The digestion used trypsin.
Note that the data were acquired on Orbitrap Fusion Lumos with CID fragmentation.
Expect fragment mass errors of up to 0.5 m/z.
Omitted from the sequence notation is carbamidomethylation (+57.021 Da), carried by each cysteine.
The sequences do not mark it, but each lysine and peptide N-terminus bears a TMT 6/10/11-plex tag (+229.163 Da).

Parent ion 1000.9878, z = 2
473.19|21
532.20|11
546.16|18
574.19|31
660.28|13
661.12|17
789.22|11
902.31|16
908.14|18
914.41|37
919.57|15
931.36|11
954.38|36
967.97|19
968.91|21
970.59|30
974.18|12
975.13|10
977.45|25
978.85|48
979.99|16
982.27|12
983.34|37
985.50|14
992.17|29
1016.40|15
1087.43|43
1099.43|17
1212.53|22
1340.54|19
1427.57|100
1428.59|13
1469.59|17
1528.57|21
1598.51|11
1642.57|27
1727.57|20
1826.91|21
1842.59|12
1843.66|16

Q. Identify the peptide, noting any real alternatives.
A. ENTPNEANLQEEEVR
How sure: 0.99
Competing matches: n/a

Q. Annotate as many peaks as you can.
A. b2 at 473.19, y4 at 532.20, a3 at 546.16, b3 at 574.19, y5 at 661.12, y6 at 789.22, y7 at 902.31, b6 at 914.41, b7 at 985.50, precursor-H2O 2+ at 992.17, y8 at 1016.40, y9 at 1087.43, b8 at 1099.43, b9 at 1212.53, b10 at 1340.54, y12 at 1427.57, y12 iso1 at 1428.59, b11 at 1469.59, y13 at 1528.57, b12 at 1598.51, y14 at 1642.57, b13 at 1727.57

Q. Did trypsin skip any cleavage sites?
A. It has none.

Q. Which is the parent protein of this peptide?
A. RNA-binding protein with multiple splicing isoform X3 (A0A480HZ78), residues 10 to 24; the same sequence is also encoded elsewhere (other genes: 4).

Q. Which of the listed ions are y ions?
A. y4, y5, y6, y7, y8, y9, y12, y13 and y14.

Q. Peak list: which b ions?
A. b2, b3, b6, b7, b8, b9, b10, b11, b12 and b13.